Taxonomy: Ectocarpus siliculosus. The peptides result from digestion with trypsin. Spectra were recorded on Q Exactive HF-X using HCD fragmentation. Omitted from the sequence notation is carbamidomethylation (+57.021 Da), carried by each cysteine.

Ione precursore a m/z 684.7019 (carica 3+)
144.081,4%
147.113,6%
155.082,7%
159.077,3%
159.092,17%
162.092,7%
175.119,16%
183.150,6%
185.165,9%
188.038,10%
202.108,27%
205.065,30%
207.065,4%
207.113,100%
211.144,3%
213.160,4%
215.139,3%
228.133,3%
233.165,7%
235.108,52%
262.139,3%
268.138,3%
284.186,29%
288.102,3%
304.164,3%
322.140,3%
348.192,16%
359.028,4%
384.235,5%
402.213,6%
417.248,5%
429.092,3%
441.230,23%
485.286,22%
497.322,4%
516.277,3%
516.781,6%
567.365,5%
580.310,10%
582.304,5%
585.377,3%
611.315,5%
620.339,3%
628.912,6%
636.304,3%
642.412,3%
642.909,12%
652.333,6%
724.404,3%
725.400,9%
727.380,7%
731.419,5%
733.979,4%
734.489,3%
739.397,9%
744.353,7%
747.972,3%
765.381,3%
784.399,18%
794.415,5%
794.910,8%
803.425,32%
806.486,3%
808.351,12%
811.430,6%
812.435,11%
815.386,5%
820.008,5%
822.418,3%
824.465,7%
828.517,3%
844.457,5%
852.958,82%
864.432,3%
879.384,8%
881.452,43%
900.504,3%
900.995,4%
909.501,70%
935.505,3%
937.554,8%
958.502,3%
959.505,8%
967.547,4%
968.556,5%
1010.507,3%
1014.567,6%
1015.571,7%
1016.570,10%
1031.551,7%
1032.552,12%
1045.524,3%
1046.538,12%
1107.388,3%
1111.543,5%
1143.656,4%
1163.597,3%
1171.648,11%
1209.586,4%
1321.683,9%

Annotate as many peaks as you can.
175.12 [y1 +R], 304.16 [y2 +E], 417.25 [y3 +L], 580.31 [y4 +Y], 727.38 [y5 +F], 784.40 [y6 +G], 881.45 [y7 +P], 441.23 [y7(2+)], 1111.54 [y9 +TE], 1321.68 [y11 +PI], 739.40 [y12(2+) +R], 803.43 [y13(2+) +Q], 852.96 [y14(2+) +V], 909.50 [y15(2+) +I], 235.11 [b2 +SF], 348.19 [b3 +I], 731.42 [b6 +VQR], 1171.65 [b10], 864.43 [y7-NH3], 652.33 [y11-H2O(2+)], 794.42 [y13-H2O(2+)], 794.91 [y13-NH3(2+)], 901.00 [y15-NH3(2+)], 207.11 [a2], 1143.66 [a10], 155.08 [internal PG], 183.15 [internal PI-CO], 185.17 [internal IV-CO], 211.14 [internal PI], 213.16 [internal IV], 215.14 [internal IT], 228.13 [internal VQ], 384.24 [internal VQR], 497.32 [internal IVQR]

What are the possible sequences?
1. SFIVQRPITEPGFYLER - firm, 99%

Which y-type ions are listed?
y1, y2, y3, y4, y5, y6, y7, y9, y11, y12, y13, y14 and y15.

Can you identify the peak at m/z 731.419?
m/z 731.419: b6, the first 6 residues (SFIVQR), charge 1+.

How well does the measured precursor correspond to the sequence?
The calculated m/z is 684.7019, so the error is -0.1 ppm.